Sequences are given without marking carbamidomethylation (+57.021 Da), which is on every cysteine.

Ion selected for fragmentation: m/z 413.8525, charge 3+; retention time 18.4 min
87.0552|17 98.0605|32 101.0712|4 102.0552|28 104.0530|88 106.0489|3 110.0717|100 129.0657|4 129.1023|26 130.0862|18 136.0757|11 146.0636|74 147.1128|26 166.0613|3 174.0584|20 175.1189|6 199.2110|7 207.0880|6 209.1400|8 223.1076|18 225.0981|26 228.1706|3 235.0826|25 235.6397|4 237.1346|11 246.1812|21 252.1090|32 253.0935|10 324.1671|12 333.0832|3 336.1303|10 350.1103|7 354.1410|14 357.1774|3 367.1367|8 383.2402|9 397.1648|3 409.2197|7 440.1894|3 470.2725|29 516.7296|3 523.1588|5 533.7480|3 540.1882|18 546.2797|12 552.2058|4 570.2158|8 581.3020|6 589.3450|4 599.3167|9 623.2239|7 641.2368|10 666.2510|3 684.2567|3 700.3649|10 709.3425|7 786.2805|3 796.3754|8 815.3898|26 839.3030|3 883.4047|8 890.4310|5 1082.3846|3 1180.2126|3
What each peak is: 87.0552 -> Imm-N | 102.0552 -> Imm-E | 104.0530 -> Imm-M | 110.0717 -> Imm-H | 129.1023 -> y1-H2O | 130.0862 -> y1-NH3 | 146.0636 -> a1 | 147.1128 -> y1 | 174.0584 -> b1 | 207.0880 -> internal SH-H2O | 209.1400 -> internal HV-CO | 225.0981 -> internal SH | 228.1706 -> y2-H2O | 235.6397 -> y4++ | 237.1346 -> internal HV | 246.1812 -> y2 | 252.1090 -> internal NH | 253.0935 -> internal HD | 324.1671 -> internal SHV | 336.1303 -> internal HDT-H2O | 354.1410 -> internal HDT | 367.1367 -> internal NHD | 383.2402 -> y3 | 397.1648 -> a3 | 470.2725 -> y4 | 523.1588 -> b4-NH3 | 533.7480 -> y9++ | 540.1882 -> b4 | 581.3020 -> y5-H2O | 599.3167 -> y5 | 623.2239 -> b5-H2O | 641.2368 -> b5 | 700.3649 -> y6 | 815.3898 -> y7 | 839.3030 -> b7-H2O
Suggested sequence: [Acetyl]-MNHDTESHVK
Confidence: 99%
Formula: C50H78N16O19S
Mass error: +0.6 ppm
Share of listed intensity explained: 77%
Backbone bonds with an ion: 8 of 9
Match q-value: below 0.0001
Observed mass: 1238.536 Da
Residues the ladder does not order: N2-H3

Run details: Material from Schistosoma mansoni was analysed. The sample: material: esophageal fragment; time: adult, 45 days after mouse infection. The proteins were cleaved with trypsin.